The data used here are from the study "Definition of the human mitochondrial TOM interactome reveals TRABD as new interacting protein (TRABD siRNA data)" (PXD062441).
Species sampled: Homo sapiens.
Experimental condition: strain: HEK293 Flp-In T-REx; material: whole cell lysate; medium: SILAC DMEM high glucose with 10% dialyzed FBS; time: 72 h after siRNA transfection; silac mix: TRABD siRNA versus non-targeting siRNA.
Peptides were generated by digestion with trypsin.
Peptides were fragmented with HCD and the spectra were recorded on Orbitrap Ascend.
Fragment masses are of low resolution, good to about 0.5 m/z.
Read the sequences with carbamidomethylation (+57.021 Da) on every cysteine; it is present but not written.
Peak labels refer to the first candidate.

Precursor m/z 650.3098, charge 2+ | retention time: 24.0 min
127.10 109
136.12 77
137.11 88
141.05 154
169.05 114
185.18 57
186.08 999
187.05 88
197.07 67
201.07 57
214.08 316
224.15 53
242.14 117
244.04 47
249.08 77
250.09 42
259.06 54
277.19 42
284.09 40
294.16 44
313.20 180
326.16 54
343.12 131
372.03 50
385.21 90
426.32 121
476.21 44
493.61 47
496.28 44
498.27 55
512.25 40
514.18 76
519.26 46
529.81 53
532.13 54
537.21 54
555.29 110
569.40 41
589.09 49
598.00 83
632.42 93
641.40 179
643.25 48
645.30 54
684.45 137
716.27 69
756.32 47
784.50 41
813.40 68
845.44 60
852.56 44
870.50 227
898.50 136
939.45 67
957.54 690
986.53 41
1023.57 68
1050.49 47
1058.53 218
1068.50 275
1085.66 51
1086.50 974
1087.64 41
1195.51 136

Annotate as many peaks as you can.
242.14 y2; 313.20 y3; 426.32 y4; 555.29 y5; 684.45 y6; 813.40 y7; 870.50 y8; 957.54 y9; 1086.50 y10; 214.08 b2; 343.12 b3; 1058.53 b10; 137.11 y1-H2O; 224.15 y2-H2O; 852.56 y8-H2O; 939.45 y9-H2O; 1068.50 y10-H2O; 197.07 b2-NH3; 326.16 b3-NH3; 186.08 a2; 641.40 parent-H2O 2+; 1087.64 y10 isotope

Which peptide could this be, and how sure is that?
NVESGEEELASK(+8)
Posterior probability: 0.99
Other possibilities: none found